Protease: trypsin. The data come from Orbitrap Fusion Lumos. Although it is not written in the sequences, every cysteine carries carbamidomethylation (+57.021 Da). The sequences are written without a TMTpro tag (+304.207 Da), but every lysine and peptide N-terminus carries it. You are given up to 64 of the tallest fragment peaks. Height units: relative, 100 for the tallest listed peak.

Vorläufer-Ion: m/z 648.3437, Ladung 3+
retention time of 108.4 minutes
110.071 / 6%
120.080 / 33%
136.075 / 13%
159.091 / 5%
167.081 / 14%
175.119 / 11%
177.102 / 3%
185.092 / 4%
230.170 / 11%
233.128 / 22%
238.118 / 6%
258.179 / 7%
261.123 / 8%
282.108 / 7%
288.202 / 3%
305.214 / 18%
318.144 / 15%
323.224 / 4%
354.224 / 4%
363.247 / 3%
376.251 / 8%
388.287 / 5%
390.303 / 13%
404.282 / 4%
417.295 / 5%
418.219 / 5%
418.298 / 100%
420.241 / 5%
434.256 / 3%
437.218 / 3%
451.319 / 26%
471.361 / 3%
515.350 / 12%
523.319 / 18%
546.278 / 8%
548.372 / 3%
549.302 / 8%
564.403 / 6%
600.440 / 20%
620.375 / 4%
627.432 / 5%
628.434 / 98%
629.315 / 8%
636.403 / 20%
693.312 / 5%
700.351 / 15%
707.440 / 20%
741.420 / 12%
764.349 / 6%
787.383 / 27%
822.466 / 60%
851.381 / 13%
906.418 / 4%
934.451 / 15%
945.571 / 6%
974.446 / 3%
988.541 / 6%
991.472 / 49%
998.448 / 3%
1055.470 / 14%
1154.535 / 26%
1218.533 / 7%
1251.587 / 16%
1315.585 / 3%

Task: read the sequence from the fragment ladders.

Converting the precursor at m/z 648.3437 (3+) to neutral mass gives 1942.009 Da.

y fragments, read from the C-terminus, starting with one water and one proton (19.018):
y1 175.119: +156.101 = R
y3 418.219: +243.100 = a gap (could be D + Q, or E + N, or G + W, in either order)
y4 546.278: +128.059 = Q
y5 693.312: +147.034 = M(+15.99)
y6 764.349: +71.037 = A
y7 851.381: +87.032 = S
y8 998.448: +147.067 = F
y9 1055.470: +57.022 = G
y10 1218.533: +163.063 = Y
y11 1315.585: +97.052 = P
Delta (MH+ - last y): 627.43 = an unread stretch

b ions, from the N-terminus, starting at a proton (1.007):
b1 418.298: +417.291 = L/I with the terminal +304.21
b2 515.350: +97.052 = P
b3 628.434: +113.084 = L/I
b 945.571: +317.137 = a gap (could be M + W, in either order)

That gives LPLPYGFSAM(ox)Q(243.100 Da)R; these steps do not settle the rest. Read L as L or I.

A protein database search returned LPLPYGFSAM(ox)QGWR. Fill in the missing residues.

243.100: GW, 243.101 by calculation
Whole peptide: calculated 1942.010 Da, measured 1942.009.

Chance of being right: 0.99
Assignments:
418.298 → b1
628.434 → b3
991.472 → y9-CH4SO
120.080 → imm(F)
787.383 → y7-CH4SO
1154.535 → y10-CH4SO
233.128 → PY-CO internal
600.440 → a3
305.214 → intact tag
1251.587 → y11-CH4SO
934.451 → y8-CH4SO
318.144 → PYG internal
700.351 → y6-CH4SO
1055.470 → y9
390.303 → a1
851.381 → y7
136.075 → imm(Y)
515.350 → b2
175.119 → y1
629.315 → y5-CH4SO
546.278 → y4
261.123 → PY internal
1218.533 → y10
945.571 → b6
764.349 → y6
418.219 → y3
693.312 → y5
159.091 → imm(W)
998.448 → y8
1315.585 → y11